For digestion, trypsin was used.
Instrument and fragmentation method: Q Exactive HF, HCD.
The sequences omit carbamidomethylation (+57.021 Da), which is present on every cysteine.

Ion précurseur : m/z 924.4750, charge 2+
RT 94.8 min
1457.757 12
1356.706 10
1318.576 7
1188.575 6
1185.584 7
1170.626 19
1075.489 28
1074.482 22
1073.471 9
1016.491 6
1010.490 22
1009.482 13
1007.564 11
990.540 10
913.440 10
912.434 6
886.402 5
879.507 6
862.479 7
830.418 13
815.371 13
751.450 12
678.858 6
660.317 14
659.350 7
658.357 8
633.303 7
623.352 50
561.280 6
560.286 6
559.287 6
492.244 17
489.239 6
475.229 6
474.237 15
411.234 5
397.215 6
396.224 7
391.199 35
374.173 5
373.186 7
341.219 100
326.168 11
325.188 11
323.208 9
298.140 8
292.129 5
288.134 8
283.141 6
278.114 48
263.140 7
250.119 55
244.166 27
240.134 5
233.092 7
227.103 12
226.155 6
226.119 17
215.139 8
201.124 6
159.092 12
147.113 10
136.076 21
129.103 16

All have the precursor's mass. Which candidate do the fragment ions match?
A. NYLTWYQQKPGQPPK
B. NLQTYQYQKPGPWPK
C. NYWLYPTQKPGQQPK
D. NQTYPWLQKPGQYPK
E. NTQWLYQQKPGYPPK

A, namely NYLTWYQQKPGQPPK.

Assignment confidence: near certain
Matched peaks: 129.103 -> y1-H2O | 136.076 -> immonium Y | 147.113 -> y1 | 159.092 -> immonium W | 215.139 -> int. LT | 226.119 -> int. QP | 226.155 -> y2-H2O | 244.166 -> y2 | 250.119 -> a2 | 278.114 -> b2 | 283.141 -> int. PGQ | 288.134 -> int. TW | 292.129 -> int. YQ | 323.208 -> y3-H2O | 341.219 -> y3 | 373.186 -> b3-H2O | 374.173 -> b3-NH3 | 391.199 -> b3 | 411.234 -> int. QKPG | 474.237 -> b4-H2O | 492.244 -> b4 | 623.352 -> y6 | 660.317 -> b5-H2O | 678.858 -> y11++ | 751.450 -> y7 | 862.479 -> y8-NH3 | 879.507 -> y8 | 990.540 -> y9-NH3 | 1007.564 -> y9 | 1170.626 -> y10 | 1356.706 -> y11 | 1457.757 -> y12